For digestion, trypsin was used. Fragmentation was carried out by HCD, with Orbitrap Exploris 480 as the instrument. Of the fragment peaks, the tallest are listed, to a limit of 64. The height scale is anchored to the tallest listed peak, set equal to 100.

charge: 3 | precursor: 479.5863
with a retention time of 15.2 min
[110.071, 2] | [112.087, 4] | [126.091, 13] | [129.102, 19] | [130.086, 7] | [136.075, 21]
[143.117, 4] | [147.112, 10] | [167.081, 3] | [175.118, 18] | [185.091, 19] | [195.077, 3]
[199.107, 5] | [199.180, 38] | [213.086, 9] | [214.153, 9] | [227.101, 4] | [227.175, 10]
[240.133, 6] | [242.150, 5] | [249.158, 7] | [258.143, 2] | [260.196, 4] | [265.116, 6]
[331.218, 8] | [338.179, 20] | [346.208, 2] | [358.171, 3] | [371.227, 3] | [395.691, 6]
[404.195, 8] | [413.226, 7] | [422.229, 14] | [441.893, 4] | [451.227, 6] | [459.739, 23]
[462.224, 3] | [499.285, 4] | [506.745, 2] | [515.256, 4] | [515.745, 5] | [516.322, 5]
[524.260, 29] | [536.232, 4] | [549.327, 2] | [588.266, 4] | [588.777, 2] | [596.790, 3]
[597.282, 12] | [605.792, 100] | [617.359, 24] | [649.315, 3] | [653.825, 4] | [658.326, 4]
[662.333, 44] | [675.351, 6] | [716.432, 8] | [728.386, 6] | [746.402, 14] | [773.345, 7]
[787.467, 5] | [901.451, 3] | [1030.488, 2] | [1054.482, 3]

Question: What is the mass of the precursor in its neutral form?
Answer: 1435.737 Da; that is (m/z − 1.00728) times 3.

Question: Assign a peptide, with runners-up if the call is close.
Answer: ILYEKDNTERR 99%

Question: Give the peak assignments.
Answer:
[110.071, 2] ? | [112.087, 4] imm(R-NH3) | [126.091, 13] ? | [129.102, 19] ? | [130.086, 7] ? | [136.075, 21] imm(Y)
[143.117, 4] ? | [147.112, 10] ? | [167.081, 3] ? | [175.118, 18] y1 | [185.091, 19] ? | [195.077, 3] ?
[199.107, 5] ? | [199.180, 38] a2 | [213.086, 9] ? | [214.153, 9] ? | [227.101, 4] ? | [227.175, 10] b2
[240.133, 6] internal-EK-H2O | [242.150, 5] ? | [249.158, 7] ? | [258.143, 2] internal-EK | [260.196, 4] ? | [265.116, 6] ?
[331.218, 8] y2 | [338.179, 20] y5++ | [346.208, 2] ? | [358.171, 3] internal-KDN | [371.227, 3] ? | [395.691, 6] y6++
[404.195, 8] y9+++ | [413.226, 7] ? | [422.229, 14] ? | [441.893, 4] y10+++ | [451.227, 6] y7-NH3++ | [459.739, 23] y7++
[462.224, 3] ? | [499.285, 4] ? | [506.745, 2] ? | [515.256, 4] y8-H2O++ | [515.745, 5] y8-NH3++ | [516.322, 5] ?
[524.260, 29] y8++ | [536.232, 4] internal-YEKD | [549.327, 2] ? | [588.266, 4] ? | [588.777, 2] ? | [596.790, 3] y9-H2O++
[597.282, 12] y9-NH3++ | [605.792, 100] y9++ | [617.359, 24] ? | [649.315, 3] ? | [653.825, 4] y10-NH3++ | [658.326, 4] y5-NH3
[662.333, 44] y10++ | [675.351, 6] y5 | [716.432, 8] ? | [728.386, 6] ? | [746.402, 14] ? | [773.345, 7] y6-NH3
[787.467, 5] ? | [901.451, 3] y7-NH3 | [1030.488, 2] y8-NH3 | [1054.482, 3] ?